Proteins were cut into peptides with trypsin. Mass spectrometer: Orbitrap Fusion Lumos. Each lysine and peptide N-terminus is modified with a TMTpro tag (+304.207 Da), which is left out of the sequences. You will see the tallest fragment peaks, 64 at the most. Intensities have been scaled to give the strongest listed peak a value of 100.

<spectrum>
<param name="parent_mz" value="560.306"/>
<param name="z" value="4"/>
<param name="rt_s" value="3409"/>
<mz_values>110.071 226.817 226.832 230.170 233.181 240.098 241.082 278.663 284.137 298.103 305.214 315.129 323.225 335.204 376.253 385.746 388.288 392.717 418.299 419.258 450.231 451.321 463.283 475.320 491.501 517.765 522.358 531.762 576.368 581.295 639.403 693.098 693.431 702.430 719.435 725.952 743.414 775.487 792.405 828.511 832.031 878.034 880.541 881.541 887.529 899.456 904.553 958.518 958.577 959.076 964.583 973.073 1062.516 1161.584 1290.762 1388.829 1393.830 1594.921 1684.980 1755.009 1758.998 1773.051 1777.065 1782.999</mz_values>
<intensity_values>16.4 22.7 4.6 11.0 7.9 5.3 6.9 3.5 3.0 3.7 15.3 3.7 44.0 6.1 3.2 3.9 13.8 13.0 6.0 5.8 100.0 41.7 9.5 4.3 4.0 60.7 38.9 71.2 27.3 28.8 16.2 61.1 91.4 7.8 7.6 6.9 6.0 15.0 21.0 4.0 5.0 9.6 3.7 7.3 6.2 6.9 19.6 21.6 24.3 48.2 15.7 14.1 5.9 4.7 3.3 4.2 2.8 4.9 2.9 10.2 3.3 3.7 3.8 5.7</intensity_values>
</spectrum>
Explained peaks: 451.321 y(1) +K; 522.358 y(2) +A; 419.258 b(1) +N; 278.663 b(2)^2+ +H; 335.204 b(3)^2+ +L; 392.717 b(4)^2+ +D; 899.456 b(5) +D; 450.231 b(5)^2+; 1062.516 b(6) +Y; 531.762 b(6)^2+; 1161.584 b(7) +V; 581.295 b(7)^2+; 315.129 internal GQE; 110.071 Imm-H; 305.214 tag ion
Rank 1: NHLDDYVIGQEQAK [99%]
Mods: only the fixed ones; Elemental formula: C86[13C]14H158N22[15N]4O31; Calculated mass: 2237.1937 Da; Explained intensity: 34%; Bond coverage: 9 of 13; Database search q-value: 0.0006; Observed mass: 2237.195 Da